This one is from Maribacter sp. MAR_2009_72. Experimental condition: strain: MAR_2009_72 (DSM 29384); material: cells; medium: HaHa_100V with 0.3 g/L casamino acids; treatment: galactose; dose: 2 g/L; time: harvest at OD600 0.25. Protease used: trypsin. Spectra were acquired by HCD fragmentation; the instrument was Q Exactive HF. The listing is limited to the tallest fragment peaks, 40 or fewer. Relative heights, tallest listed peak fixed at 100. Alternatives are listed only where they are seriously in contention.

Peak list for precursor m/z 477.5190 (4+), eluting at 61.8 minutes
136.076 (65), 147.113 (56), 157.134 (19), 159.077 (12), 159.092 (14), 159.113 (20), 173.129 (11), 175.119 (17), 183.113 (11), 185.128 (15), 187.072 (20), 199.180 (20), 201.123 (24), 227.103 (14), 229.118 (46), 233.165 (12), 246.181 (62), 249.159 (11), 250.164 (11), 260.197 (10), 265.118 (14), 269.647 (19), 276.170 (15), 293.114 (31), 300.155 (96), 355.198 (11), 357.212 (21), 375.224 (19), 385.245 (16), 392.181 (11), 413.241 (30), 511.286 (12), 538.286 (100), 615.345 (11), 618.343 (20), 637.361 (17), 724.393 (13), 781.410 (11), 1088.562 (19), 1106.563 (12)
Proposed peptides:
1. IDALLFKPEVGSVYEVK (firm)
Modified residues: none; Formula: C90H143N19O26; Theoretical neutral mass: 1906.0452 Da; Precursor error: +0.9 ppm; Neutral mass: 1906.047 Da; Residues the ladder does not order: I1-D2, L5-K7, P8-V10
Peak assignments: 136.08 -> Y immonium | 147.11 -> y1 | 157.13 -> AL-CO internal | 159.08 -> DA-CO internal | 185.13 -> AL internal | 187.07 -> DA internal | 201.12 -> a2 | 227.10 -> PE internal | 229.12 -> b2 | 246.18 -> y2 | 265.12 -> YE-CO internal | 269.65 -> y4^2 | 276.17 -> FK internal | 293.11 -> YE internal | 300.16 -> b3 | 355.20 -> KPE internal | 357.21 -> y3-H2O | 375.22 -> y3 | 385.25 -> a4 | 392.18 -> VYE internal | 413.24 -> b4 | 538.29 -> y4 | 637.36 -> y5 | 724.39 -> y6 | 781.41 -> y7 | 1088.56 -> y10-H2O | 1106.56 -> y10